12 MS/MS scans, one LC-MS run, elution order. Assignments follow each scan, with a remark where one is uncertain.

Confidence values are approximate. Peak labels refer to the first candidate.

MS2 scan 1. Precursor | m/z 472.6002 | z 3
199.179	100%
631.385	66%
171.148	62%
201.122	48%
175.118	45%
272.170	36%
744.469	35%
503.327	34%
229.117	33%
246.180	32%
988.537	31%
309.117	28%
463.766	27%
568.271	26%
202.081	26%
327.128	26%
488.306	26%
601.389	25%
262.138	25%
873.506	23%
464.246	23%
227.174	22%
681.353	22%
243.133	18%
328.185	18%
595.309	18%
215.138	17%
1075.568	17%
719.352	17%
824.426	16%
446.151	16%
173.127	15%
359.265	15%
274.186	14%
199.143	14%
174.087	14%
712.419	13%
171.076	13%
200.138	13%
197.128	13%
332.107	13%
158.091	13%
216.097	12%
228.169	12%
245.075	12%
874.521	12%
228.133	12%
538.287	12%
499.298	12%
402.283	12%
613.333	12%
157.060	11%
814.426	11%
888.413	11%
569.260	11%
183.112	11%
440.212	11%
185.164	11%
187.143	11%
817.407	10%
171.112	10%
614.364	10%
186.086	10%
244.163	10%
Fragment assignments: 158.091 -> y1-NH3, 175.118 -> y1, 199.179 -> a2, 200.138 -> y3-NH3 2+, 227.174 -> b2, 274.186 -> y2, 332.107 -> SDE internal, 446.151 -> NSDE internal, 503.327 -> y4, 538.287 -> y9 2+, 595.309 -> y10 2+, 614.364 -> y5-NH3, 631.385 -> y5, 744.469 -> y6, 873.506 -> y7, 988.537 -> y8, 1075.568 -> y9
Rank 1: IINSDEIQSK[Methyl]VR - 0.70

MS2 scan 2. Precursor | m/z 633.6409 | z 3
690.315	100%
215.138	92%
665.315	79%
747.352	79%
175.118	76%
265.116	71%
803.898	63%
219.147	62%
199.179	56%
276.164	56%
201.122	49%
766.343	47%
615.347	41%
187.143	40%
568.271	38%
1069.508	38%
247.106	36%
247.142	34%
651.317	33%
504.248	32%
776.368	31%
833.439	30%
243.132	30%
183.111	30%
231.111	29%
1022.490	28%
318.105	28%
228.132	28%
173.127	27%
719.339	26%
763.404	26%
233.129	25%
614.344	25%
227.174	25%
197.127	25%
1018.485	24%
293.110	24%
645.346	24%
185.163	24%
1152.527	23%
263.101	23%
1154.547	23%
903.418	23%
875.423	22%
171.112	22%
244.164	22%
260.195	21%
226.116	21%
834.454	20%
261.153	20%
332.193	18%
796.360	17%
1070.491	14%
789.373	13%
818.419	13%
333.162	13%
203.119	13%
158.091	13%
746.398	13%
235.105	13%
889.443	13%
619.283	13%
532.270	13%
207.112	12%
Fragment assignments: 158.091 -> y1-NH3, 175.118 -> y1, 197.127 -> b2-CH4SO, 233.129 -> a2, 504.248 -> y5, 619.283 -> y6, 690.315 -> y7, 719.339 -> b6, 789.373 -> y8, 903.418 -> y9
Rank 1: M[Oxidation]IQTQTYLNVADNSGAR with an M+1 precursor - 0.90
Bonds covered: 7 of 16

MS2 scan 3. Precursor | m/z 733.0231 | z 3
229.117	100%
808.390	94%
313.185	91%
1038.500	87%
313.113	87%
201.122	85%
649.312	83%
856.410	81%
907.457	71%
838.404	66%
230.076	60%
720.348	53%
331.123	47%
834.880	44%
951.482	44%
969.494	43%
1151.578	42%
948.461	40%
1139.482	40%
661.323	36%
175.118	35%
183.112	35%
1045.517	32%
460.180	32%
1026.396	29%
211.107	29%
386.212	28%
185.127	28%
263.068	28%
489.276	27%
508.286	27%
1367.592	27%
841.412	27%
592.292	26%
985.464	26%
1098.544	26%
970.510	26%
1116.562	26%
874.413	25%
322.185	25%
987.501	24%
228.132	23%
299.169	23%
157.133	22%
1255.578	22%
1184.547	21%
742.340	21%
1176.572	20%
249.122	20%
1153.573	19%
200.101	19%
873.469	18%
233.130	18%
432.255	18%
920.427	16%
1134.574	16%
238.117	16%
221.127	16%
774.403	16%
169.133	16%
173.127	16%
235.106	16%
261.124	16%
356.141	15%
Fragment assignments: 175.118 -> y1, 201.122 -> a2, 211.107 -> b2-H2O, 229.117 -> b2, 489.276 -> y4, 661.323 -> y6, 774.403 -> y7, 873.469 -> y8, 1045.517 -> y10, 1176.572 -> y11
Rank 1: VEVITPEDHMGDVIGDINSR with an M+1 precursor - 0.90
Bonds covered: 8 of 19

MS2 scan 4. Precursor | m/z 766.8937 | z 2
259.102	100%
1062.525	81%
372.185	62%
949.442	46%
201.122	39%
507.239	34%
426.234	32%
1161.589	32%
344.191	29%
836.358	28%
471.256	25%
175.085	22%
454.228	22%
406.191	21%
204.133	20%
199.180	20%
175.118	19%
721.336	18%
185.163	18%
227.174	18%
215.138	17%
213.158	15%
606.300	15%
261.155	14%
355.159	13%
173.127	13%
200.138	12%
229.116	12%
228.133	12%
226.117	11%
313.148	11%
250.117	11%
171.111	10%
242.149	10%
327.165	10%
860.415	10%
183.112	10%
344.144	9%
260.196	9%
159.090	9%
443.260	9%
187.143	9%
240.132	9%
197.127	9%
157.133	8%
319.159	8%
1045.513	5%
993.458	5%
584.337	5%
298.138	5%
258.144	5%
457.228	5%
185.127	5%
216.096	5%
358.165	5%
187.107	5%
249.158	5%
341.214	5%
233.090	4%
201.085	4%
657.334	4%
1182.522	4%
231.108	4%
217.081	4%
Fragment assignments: 187.107 -> y2-NH3, 204.133 -> y2, 319.159 -> y3, 344.144 -> DEV internal, 406.191 -> y4, 457.228 -> IDEV internal, 721.336 -> y7, 836.358 -> y8, 949.442 -> y9, 1062.525 -> y10, 1161.589 -> y11
Rank 1: AGELVIIDEVSSDGK with an M+1 precursor - 0.98
Bonds covered: 8 of 14

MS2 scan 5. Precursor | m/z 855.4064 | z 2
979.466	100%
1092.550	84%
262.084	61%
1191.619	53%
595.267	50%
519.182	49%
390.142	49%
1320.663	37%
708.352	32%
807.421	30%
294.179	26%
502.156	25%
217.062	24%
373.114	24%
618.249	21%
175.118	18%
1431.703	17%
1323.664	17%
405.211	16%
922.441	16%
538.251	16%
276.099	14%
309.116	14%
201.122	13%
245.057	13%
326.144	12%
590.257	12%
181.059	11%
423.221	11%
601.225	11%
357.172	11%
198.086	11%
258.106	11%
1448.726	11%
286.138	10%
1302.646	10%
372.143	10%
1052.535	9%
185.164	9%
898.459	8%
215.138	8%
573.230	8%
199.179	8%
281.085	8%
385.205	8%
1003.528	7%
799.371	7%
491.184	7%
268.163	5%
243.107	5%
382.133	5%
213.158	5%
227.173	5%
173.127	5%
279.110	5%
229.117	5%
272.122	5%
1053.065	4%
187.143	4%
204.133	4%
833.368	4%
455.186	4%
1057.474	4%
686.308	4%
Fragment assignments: 272.122 -> GDV internal, 286.138 -> LGD internal, 294.179 -> y2, 357.172 -> QEV internal, 385.205 -> GDVL internal, 405.211 -> y3-H2O, 423.221 -> y3, 538.251 -> y4, 595.267 -> y5, 708.352 -> y6, 807.421 -> y7, 922.441 -> y8, 979.466 -> y9
Rank 1: MNQEVQGDVLGDEFK with an M+1 precursor - 0.75 or MN[Deamidated]QEVQGDVLGDEFK - 0.10

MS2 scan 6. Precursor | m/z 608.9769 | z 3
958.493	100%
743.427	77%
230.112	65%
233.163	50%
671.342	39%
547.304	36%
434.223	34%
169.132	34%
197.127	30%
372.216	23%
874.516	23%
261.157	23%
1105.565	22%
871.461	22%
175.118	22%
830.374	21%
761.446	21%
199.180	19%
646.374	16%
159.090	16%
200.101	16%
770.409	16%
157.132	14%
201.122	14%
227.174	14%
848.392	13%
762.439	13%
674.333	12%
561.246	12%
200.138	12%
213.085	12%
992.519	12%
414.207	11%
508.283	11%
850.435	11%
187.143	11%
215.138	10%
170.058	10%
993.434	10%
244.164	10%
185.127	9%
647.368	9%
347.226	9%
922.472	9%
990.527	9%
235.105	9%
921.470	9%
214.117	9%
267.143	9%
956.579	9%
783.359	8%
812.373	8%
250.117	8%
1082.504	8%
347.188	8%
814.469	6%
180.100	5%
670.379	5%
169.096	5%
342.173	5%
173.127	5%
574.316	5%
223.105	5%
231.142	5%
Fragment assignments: 267.143 -> b2, 347.188 -> y3, 372.216 -> y7 2+, 414.207 -> b3, 434.223 -> y4, 547.304 -> y5, 561.246 -> b4, 646.374 -> y6, 674.333 -> b5, 743.427 -> y7, 814.469 -> y8, 830.374 -> b7-H2O, 848.392 -> b7, 993.434 -> b8-H2O, 1082.504 -> b9
Rank 1: IH[Oxidation]FM[Oxidation]LSSYAPVISAEK - 0.75

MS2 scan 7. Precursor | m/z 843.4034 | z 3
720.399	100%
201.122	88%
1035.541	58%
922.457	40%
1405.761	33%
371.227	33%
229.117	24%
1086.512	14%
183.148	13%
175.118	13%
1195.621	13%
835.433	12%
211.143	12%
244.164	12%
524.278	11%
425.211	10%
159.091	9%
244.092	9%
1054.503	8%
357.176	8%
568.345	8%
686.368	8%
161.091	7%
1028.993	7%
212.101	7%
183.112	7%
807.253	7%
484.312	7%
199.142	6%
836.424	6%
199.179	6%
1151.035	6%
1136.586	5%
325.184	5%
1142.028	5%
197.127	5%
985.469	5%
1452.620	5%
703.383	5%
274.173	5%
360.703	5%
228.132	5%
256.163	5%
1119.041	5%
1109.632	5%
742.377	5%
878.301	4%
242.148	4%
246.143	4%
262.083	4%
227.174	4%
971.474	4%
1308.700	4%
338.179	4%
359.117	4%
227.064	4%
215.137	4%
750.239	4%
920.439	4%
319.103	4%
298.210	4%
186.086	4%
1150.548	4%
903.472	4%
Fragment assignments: none
Rank 1: not identified

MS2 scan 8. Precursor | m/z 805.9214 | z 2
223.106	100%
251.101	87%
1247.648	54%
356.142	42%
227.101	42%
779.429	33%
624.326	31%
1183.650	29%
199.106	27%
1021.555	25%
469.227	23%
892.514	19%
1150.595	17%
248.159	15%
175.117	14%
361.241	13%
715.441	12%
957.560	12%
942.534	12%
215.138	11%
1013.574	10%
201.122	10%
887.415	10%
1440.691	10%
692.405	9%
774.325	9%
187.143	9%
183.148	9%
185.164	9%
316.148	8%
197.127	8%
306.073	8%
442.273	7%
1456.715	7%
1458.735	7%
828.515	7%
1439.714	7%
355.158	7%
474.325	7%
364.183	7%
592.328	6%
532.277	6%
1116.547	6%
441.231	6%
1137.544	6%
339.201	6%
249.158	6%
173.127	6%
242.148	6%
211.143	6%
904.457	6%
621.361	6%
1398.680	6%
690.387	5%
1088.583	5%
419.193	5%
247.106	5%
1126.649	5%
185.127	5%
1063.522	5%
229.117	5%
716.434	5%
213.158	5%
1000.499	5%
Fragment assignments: none
Rank 1: none found

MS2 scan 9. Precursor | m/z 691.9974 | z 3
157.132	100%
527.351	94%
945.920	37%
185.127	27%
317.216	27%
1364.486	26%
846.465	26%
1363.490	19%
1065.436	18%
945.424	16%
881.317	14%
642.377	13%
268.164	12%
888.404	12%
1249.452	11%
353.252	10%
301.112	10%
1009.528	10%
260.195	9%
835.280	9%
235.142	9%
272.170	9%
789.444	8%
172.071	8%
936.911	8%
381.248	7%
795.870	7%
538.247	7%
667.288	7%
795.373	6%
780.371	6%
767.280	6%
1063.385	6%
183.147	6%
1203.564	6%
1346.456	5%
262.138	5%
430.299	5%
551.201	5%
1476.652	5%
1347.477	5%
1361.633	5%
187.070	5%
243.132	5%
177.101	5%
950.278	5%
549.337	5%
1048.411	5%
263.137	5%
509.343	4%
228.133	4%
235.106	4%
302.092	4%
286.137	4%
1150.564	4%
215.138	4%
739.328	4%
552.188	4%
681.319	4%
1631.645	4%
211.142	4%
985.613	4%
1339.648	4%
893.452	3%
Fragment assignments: 235.142 -> a2, 262.138 -> y2, 263.137 -> b2, 538.247 -> y4, 667.288 -> y5, 780.371 -> y6, 893.452 -> y7
Rank 1: VYGLDQ[Deamidated]VM[Oxidation]AGELLEFEDK with an M+1 precursor - 0.75 or VYGLDQVM[Oxidation]AGELLEFEDK with an M+2 precursor - 0.15

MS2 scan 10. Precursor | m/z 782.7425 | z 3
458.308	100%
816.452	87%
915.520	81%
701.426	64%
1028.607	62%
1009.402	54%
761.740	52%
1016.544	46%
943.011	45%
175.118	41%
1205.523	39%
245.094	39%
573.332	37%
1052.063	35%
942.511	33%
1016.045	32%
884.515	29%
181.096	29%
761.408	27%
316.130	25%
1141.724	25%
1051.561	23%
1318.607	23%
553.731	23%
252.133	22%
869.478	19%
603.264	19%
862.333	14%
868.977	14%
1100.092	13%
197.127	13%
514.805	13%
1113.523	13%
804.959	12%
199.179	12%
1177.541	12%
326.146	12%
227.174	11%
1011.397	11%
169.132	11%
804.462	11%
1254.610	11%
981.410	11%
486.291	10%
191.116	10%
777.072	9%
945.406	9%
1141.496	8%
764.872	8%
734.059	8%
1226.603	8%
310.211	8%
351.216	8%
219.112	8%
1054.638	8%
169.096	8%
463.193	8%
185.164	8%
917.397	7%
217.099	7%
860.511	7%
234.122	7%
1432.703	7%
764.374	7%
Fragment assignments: 169.096 -> PA internal, 169.132 -> PV-CO internal, 175.118 -> y1, 181.096 -> b2-CH4SO, 191.116 -> AF-CO internal, 197.127 -> PV internal, 199.179 -> IL-CO internal, 217.099 -> a2, 219.112 -> AF internal, 227.174 -> IL internal, 245.094 -> b2, 252.133 -> b3-CH4SO, 310.211 -> PVI internal, 316.130 -> b3, 351.216 -> y6 2+, 458.308 -> y4, 463.193 -> b4, 514.805 -> y9 2+, 573.332 -> y5, 701.426 -> y6, 761.408 -> precursor-CH4SO 3+, 761.740 -> precursor-CH4SO 3+ iso1, 816.452 -> y7, 862.333 -> b7, 868.977 -> y15 2+, 869.478 -> y15 2+ iso1, 915.520 -> y8, 942.511 -> y16 2+, 943.011 -> y16 2+ iso1, 945.406 -> b8-CH4SO, 981.410 -> a8, 1009.402 -> b8, 1016.045 -> y17 2+, 1016.544 -> y17 2+ iso1, 1028.607 -> y9, 1051.561 -> y18 2+, 1052.063 -> y18 2+ iso1, 1100.092 -> y19 2+, 1205.523 -> b10, 1254.610 -> b11-CH4SO, 1318.607 -> b11
Rank 1: M[Oxidation]PAFFETFPVILVDKDGIIR with a sodium ion in place of a proton (+21.982 Da) (unlocalised) - 0.90

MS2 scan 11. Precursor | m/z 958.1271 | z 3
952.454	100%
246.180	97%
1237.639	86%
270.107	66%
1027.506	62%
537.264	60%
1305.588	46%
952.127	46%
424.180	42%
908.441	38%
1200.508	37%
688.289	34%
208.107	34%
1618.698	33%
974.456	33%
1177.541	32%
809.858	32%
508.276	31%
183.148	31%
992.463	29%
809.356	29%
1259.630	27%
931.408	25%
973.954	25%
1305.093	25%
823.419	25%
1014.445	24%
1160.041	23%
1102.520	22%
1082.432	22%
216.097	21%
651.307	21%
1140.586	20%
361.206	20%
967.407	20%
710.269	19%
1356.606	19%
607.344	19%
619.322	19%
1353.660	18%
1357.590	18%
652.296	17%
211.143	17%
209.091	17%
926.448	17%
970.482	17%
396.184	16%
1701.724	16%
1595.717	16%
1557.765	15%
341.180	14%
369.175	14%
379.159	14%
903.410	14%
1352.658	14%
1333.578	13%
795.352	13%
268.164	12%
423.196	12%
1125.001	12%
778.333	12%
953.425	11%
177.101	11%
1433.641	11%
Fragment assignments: 183.148 -> LP-CO internal, 208.107 -> b2-H2O, 209.091 -> b2-NH3, 211.143 -> LP internal, 216.097 -> TN internal, 246.180 -> y2, 268.164 -> LPG internal, 270.107 -> PGD internal, 361.206 -> y3, 369.175 -> PGDV internal, 423.196 -> b4-H2O, 424.180 -> b4-NH3, 508.276 -> y4, 537.264 -> b5-NH3, 607.344 -> y5, 619.322 -> y11 2+, 651.307 -> b6-H2O, 652.296 -> b6-NH3, 795.352 -> b8-H2O, 823.419 -> y7, 908.441 -> b9-H2O, 926.448 -> b9, 952.127 -> precursor-H2O 3+, 952.454 -> precursor-NH3 3+, 970.482 -> y8, 973.954 -> y18 2+, 974.456 -> y18 2+ iso1, 1027.506 -> y9, 1102.520 -> y21 2+, 1140.586 -> y10, 1160.041 -> y22 2+, 1177.541 -> b12-H2O, 1237.639 -> y11, 1618.698 -> b16-NH3
Rank 1: QPTNLDGSLPGDVGFDPLGFSEVFDVK and a sodium ion in place of a proton (+21.982 Da), position not fixed by the fragments - 0.40

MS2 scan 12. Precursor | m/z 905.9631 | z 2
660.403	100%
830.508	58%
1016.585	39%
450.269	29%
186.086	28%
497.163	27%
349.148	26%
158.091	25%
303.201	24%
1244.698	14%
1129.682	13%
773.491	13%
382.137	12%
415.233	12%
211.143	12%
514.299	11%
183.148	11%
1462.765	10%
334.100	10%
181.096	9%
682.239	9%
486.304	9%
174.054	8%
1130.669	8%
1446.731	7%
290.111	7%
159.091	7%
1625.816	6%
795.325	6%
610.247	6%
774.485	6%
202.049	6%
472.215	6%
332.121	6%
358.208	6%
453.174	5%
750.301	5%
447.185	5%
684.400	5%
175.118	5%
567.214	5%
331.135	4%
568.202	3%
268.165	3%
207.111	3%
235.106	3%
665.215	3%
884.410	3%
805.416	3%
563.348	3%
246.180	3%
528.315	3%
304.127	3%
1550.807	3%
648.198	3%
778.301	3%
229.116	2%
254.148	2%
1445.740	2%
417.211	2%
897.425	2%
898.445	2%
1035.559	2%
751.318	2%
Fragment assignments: 158.091 -> a2, 159.091 -> W immonium, 183.148 -> LP-CO internal, 186.086 -> b2, 207.111 -> AY-CO internal, 211.143 -> LP internal, 229.116 -> DL internal, 235.106 -> AY internal, 246.180 -> y2, 268.165 -> GLP internal, 303.201 -> y3, 331.135 -> b3-H2O, 332.121 -> b3-NH3, 334.100 -> W[Dioxidation]D internal, 349.148 -> b3, 358.208 -> PLF internal, 382.137 -> YW[Dioxidation] internal, 415.233 -> PLFG internal, 447.185 -> W[Dioxidation]DL internal, 450.269 -> y4, 453.174 -> AYW[Dioxidation] internal, 472.215 -> DLWG internal, 497.163 -> YW[Dioxidation]D internal, 514.299 -> PLFGV internal, 563.348 -> y5, 567.214 -> b4, 568.202 -> AYW[Dioxidation]D internal, 610.247 -> YW[Dioxidation]DL internal, 660.403 -> y6, 665.215 -> b5-NH3, 682.239 -> b5, 773.491 -> y7, 778.301 -> b6-NH3, 795.325 -> b6, 830.508 -> y8, 1016.585 -> y9, 1244.698 -> y11, 1445.740 -> y12-NH3, 1462.765 -> y12, 1625.816 -> y13
Rank 1: NAYW[Dioxidation]DLWGLPLFGVK - 0.90
Bonds covered: 12 of 14

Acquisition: Enzyme: trypsin. Spectra from Q Exactive.